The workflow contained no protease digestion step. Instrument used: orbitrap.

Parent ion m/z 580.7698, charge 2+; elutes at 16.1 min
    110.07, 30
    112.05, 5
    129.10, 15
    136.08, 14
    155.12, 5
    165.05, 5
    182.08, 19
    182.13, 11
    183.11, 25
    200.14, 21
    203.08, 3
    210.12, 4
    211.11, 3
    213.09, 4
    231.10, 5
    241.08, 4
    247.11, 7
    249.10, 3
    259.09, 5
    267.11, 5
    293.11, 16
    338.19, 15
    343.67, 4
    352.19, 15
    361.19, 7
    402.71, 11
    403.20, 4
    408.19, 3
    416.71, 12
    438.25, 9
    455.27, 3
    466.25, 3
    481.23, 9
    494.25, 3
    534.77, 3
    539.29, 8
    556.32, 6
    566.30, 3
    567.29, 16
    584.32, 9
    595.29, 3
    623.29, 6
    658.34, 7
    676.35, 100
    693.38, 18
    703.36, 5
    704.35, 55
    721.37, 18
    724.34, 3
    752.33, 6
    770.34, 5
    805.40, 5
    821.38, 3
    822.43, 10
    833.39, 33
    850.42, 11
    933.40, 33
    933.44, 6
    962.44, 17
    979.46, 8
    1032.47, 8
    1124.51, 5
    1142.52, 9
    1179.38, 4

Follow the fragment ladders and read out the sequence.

The neutral mass of the precursor (m/z 580.7698, 2+) is 1159.525 Da.

For the y series, read from the C-terminus and start from water plus a proton (19.018):
y1 182.08: +163.06 = Y
y? 933.40: +751.32 = a gap, not read here
y? 1032.47: +99.07 = V
Delta mass, final y ion to intact peptide (MH+): 128.06 = Q

Stepping through the b ions from the N-terminus, beginning from a proton (1.007):
b? 455.27: +454.26 = a gap, not read here
b? 584.32: +129.05 = E
b? 721.37: +137.05 = H
b? 850.42: +129.05 = E
b? 979.46: +129.04 = E
Last b -> MH+ - H2O (whole peptide): 163.06 = Y

Between the cleavages of b 455.27 and y 933.40, by the precursor mass: 227.13 = a gap (could be A + R, or L/I + N, or Q + V, in either order)

Sequence with mass gaps: QV[227.13 Da]EHEEY.

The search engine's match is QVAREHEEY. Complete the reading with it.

AR weighs 227.138, for the gap of 227.13.
Its calculated mass is 1159.526 Da, and the precursor gives 1159.525.

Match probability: 0.99
Fragment annotation: 110.07 -> imm H | 136.08 -> imm Y | 182.08 -> y1 | 200.14 -> a2 | 210.12 -> b2-H2O | 211.11 -> b2-NH3 | 231.10 -> internal-EE-CO | 241.08 -> internal-EE-H2O | 249.10 -> internal-EH-H2O | 259.09 -> internal-EE | 267.11 -> internal-EH | 293.11 -> y2-H2O | 352.19 -> b6-H2O²⁺ | 361.19 -> b6²⁺ | 416.71 -> b7-H2O²⁺ | 438.25 -> b4-NH3 | 455.27 -> b4 | 481.23 -> b8-H2O²⁺ | 494.25 -> internal-AREH | 556.32 -> a5 | 566.30 -> b5-H2O | 567.29 -> b5-NH3 | 584.32 -> b5 | 693.38 -> a6 | 703.36 -> b6-H2O | 704.35 -> b6-NH3 | 721.37 -> b6 | 822.43 -> a7 | 833.39 -> b7-NH3 | 850.42 -> b7 | 933.40 -> y7 | 979.46 -> b8 | 1032.47 -> y8